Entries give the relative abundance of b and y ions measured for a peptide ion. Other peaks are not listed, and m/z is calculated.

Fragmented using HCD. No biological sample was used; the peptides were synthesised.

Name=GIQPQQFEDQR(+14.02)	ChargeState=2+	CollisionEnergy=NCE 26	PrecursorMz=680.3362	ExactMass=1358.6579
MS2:
m_z:171.1128 | relInt:14 | annotation:b2
m_z:189.1346 | relInt:2 | annotation:y1
m_z:299.1714 | relInt:22 | annotation:b3
m_z:317.1932 | relInt:15 | annotation:y2
m_z:432.2201 | relInt:3 | annotation:y3
m_z:482.7278 | relInt:2 | annotation:y7++
m_z:531.2542 | relInt:82 | annotation:y8++
m_z:561.2627 | relInt:6 | annotation:y4
m_z:595.2834 | relInt:13 | annotation:y9++
m_z:652.3413 | relInt:2 | annotation:b6
m_z:708.3311 | relInt:11 | annotation:y5
m_z:836.3897 | relInt:8 | annotation:y6
m_z:964.4483 | relInt:3 | annotation:y7
m_z:1061.5011 | relInt:100 | annotation:y8
m_z:1189.5596 | relInt:2 | annotation:y9

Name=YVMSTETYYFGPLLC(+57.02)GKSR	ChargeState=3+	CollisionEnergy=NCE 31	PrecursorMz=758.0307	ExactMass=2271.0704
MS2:
m_z:175.1190 | relInt:7 | annotation:y1
m_z:262.1510 | relInt:11 | annotation:y2
m_z:263.1390 | relInt:100 | annotation:b2
m_z:394.1795 | relInt:8 | annotation:b3
m_z:447.2674 | relInt:12 | annotation:y4
m_z:465.7631 | relInt:13 | annotation:y8++
m_z:481.2115 | relInt:3 | annotation:b4
m_z:494.2738 | relInt:16 | annotation:y9++
m_z:567.8080 | relInt:17 | annotation:y10++
m_z:607.2980 | relInt:25 | annotation:y5
m_z:649.3397 | relInt:22 | annotation:y11++
m_z:720.3821 | relInt:17 | annotation:y6
m_z:730.8714 | relInt:17 | annotation:y12++
m_z:781.3952 | relInt:22 | annotation:y13++
m_z:812.3495 | relInt:1 | annotation:b7
m_z:833.4662 | relInt:4 | annotation:y7
m_z:845.9165 | relInt:13 | annotation:y14++
m_z:896.4404 | relInt:21 | annotation:y15++
m_z:930.5189 | relInt:46 | annotation:y8
m_z:939.9564 | relInt:42 | annotation:y16++
m_z:987.5404 | relInt:89 | annotation:y9
m_z:1005.4766 | relInt:75 | annotation:y17++
m_z:1005.9706 | relInt:84 | annotation:b17++
m_z:1055.0109 | relInt:5 | annotation:y18++
m_z:1134.6088 | relInt:59 | annotation:y10
m_z:1297.6721 | relInt:34 | annotation:y11
m_z:1460.7355 | relInt:8 | annotation:y12
m_z:1561.7832 | relInt:3 | annotation:y13

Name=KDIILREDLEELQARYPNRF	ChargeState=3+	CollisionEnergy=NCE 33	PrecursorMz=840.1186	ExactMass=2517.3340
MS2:
m_z:166.0863 | relInt:48 | annotation:y1
m_z:244.1292 | relInt:24 | annotation:b2
m_z:357.2133 | relInt:28 | annotation:b3
m_z:462.2459 | relInt:10 | annotation:y7++
m_z:470.2973 | relInt:17 | annotation:b4
m_z:533.2831 | relInt:38 | annotation:y4
m_z:582.8173 | relInt:90 | annotation:y9++
m_z:613.3430 | relInt:17 | annotation:b10++
m_z:647.3386 | relInt:41 | annotation:y10++
m_z:677.8643 | relInt:31 | annotation:b11++
m_z:696.3464 | relInt:38 | annotation:y5
m_z:734.4063 | relInt:17 | annotation:b12++
m_z:768.4019 | relInt:100 | annotation:y12++
m_z:798.4356 | relInt:14 | annotation:b13++
m_z:825.9153 | relInt:14 | annotation:y13++
m_z:890.4366 | relInt:34 | annotation:y14++
m_z:912.0047 | relInt:17 | annotation:b15++
m_z:983.5520 | relInt:45 | annotation:b8
m_z:1051.5432 | relInt:14 | annotation:y8
m_z:1099.0842 | relInt:28 | annotation:b18++
m_z:1225.6787 | relInt:24 | annotation:b10
m_z:1354.7213 | relInt:17 | annotation:b11

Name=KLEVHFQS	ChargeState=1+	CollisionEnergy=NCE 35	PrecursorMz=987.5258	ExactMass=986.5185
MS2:
m_z:234.1084 | relInt:7 | annotation:y2
m_z:242.1863 | relInt:6 | annotation:b2
m_z:371.2289 | relInt:15 | annotation:b3
m_z:381.1768 | relInt:12 | annotation:y3
m_z:470.2973 | relInt:22 | annotation:b4
m_z:518.2358 | relInt:100 | annotation:y4
m_z:607.3562 | relInt:94 | annotation:b5
m_z:617.3042 | relInt:20 | annotation:y5
m_z:746.3468 | relInt:9 | annotation:y6
m_z:754.4246 | relInt:53 | annotation:b6
m_z:859.4308 | relInt:4 | annotation:y7
m_z:882.4832 | relInt:25 | annotation:b7

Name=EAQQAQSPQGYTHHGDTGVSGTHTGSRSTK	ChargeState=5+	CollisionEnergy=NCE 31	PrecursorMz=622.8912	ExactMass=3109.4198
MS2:
m_z:201.0870 | relInt:6 | annotation:b2
m_z:329.1456 | relInt:6 | annotation:b3
m_z:335.1925 | relInt:4 | annotation:y3
m_z:437.2305 | relInt:13 | annotation:y8++
m_z:457.2041 | relInt:13 | annotation:b4
m_z:487.7543 | relInt:4 | annotation:y9++
m_z:516.2651 | relInt:6 | annotation:y10++
m_z:528.2413 | relInt:17 | annotation:b5
m_z:559.7811 | relInt:14 | annotation:y11++
m_z:562.2714 | relInt:23 | annotation:y17+++
m_z:607.9578 | relInt:9 | annotation:y18+++
m_z:635.3471 | relInt:18 | annotation:y6
m_z:641.6403 | relInt:10 | annotation:y19+++
m_z:656.2998 | relInt:12 | annotation:b6
m_z:688.3499 | relInt:26 | annotation:y14++
m_z:695.9948 | relInt:9 | annotation:y20+++
m_z:715.0019 | relInt:83 | annotation:y21+++
m_z:736.3948 | relInt:29 | annotation:y7
m_z:743.3318 | relInt:6 | annotation:b7
m_z:746.6650 | relInt:9 | annotation:b22+++
m_z:757.6881 | relInt:21 | annotation:y22+++
m_z:774.3741 | relInt:39 | annotation:y16++
m_z:790.0390 | relInt:100 | annotation:y23+++
m_z:819.0497 | relInt:44 | annotation:y24+++
m_z:842.9035 | relInt:34 | annotation:y17++
m_z:873.4537 | relInt:8 | annotation:y8
m_z:911.4330 | relInt:10 | annotation:y18++
m_z:961.9568 | relInt:8 | annotation:y19++
m_z:1031.5228 | relInt:4 | annotation:y10
m_z:1071.9991 | relInt:8 | annotation:y21++
m_z:1118.5549 | relInt:5 | annotation:y11

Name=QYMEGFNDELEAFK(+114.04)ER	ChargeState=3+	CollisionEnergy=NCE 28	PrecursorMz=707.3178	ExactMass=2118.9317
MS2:
m_z:175.1190 | relInt:13 | annotation:y1
m_z:292.1292 | relInt:13 | annotation:b2
m_z:304.1616 | relInt:18 | annotation:y2
m_z:347.1876 | relInt:9 | annotation:y4++
m_z:382.7061 | relInt:13 | annotation:y5++
m_z:423.1697 | relInt:5 | annotation:b3
m_z:503.7694 | relInt:6 | annotation:y7++
m_z:546.2994 | relInt:38 | annotation:y3
m_z:552.2123 | relInt:4 | annotation:b4
m_z:682.8257 | relInt:11 | annotation:y10++
m_z:693.3679 | relInt:68 | annotation:y4
m_z:756.3021 | relInt:6 | annotation:b6
m_z:764.4050 | relInt:100 | annotation:y5
m_z:849.3919 | relInt:21 | annotation:y13++
m_z:893.4476 | relInt:100 | annotation:y6
m_z:914.9122 | relInt:11 | annotation:y14++
m_z:985.3720 | relInt:12 | annotation:b8
m_z:1006.5316 | relInt:44 | annotation:y7
m_z:1114.4146 | relInt:19 | annotation:b9
m_z:1135.5742 | relInt:11 | annotation:y8
m_z:1250.6012 | relInt:9 | annotation:y9

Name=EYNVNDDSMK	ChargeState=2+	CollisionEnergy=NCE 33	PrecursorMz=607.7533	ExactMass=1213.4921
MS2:
m_z:147.1128 | relInt:14 | annotation:y1
m_z:278.1533 | relInt:10 | annotation:y2
m_z:293.1132 | relInt:14 | annotation:b2
m_z:365.1853 | relInt:21 | annotation:y3
m_z:407.1561 | relInt:8 | annotation:b3
m_z:480.2122 | relInt:19 | annotation:y4
m_z:595.2392 | relInt:25 | annotation:y5
m_z:709.2821 | relInt:100 | annotation:y6
m_z:808.3505 | relInt:37 | annotation:y7
m_z:922.3935 | relInt:46 | annotation:y8
m_z:1085.4568 | relInt:2 | annotation:y9

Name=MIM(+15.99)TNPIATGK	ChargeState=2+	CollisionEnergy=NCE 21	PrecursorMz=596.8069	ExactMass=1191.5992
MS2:
m_z:147.1128 | relInt:4 | annotation:y1
m_z:204.1343 | relInt:12 | annotation:y2
m_z:245.1318 | relInt:48 | annotation:b2
m_z:305.1819 | relInt:14 | annotation:y3
m_z:376.2191 | relInt:15 | annotation:y4
m_z:392.1672 | relInt:33 | annotation:b3
m_z:474.7446 | relInt:61 | annotation:y9++
m_z:493.2149 | relInt:7 | annotation:b4
m_z:531.2866 | relInt:33 | annotation:y10++
m_z:586.3559 | relInt:54 | annotation:y6
m_z:607.2578 | relInt:20 | annotation:b5
m_z:700.3988 | relInt:18 | annotation:y7
m_z:801.4465 | relInt:53 | annotation:y8
m_z:817.3947 | relInt:4 | annotation:b7
m_z:888.4318 | relInt:6 | annotation:b8
m_z:948.4819 | relInt:100 | annotation:y9
m_z:989.4794 | relInt:5 | annotation:b9
m_z:1061.5659 | relInt:7 | annotation:y10

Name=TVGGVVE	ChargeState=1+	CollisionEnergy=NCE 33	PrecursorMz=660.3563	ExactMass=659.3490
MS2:
m_z:148.0604 | relInt:13 | annotation:y1
m_z:201.1234 | relInt:58 | annotation:b2
m_z:247.1288 | relInt:73 | annotation:y2
m_z:315.1663 | relInt:100 | annotation:b4
m_z:414.2347 | relInt:83 | annotation:b5
m_z:460.2402 | relInt:13 | annotation:y5
m_z:513.3031 | relInt:13 | annotation:b6

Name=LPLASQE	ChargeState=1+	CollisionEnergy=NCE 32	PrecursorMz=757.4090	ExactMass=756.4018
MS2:
m_z:211.1441 | relInt:100 | annotation:b2
m_z:276.1190 | relInt:22 | annotation:y2
m_z:324.2282 | relInt:62 | annotation:b3
m_z:363.1510 | relInt:17 | annotation:y3
m_z:395.2653 | relInt:80 | annotation:b4
m_z:434.1881 | relInt:17 | annotation:y4
m_z:482.2973 | relInt:28 | annotation:b5
m_z:547.2722 | relInt:4 | annotation:y5
m_z:610.3559 | relInt:19 | annotation:b6
m_z:644.3250 | relInt:76 | annotation:y6

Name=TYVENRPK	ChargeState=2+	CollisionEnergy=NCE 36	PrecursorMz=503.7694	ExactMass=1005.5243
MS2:
m_z:244.1656 | relInt:7 | annotation:y2
m_z:265.1183 | relInt:39 | annotation:b2
m_z:364.1867 | relInt:2 | annotation:b3
m_z:371.7140 | relInt:7 | annotation:y6++
m_z:400.2667 | relInt:3 | annotation:y3
m_z:453.2456 | relInt:5 | annotation:y7++
m_z:514.3096 | relInt:33 | annotation:y4
m_z:643.3522 | relInt:59 | annotation:y5
m_z:742.4206 | relInt:100 | annotation:y6
m_z:905.4839 | relInt:6 | annotation:y7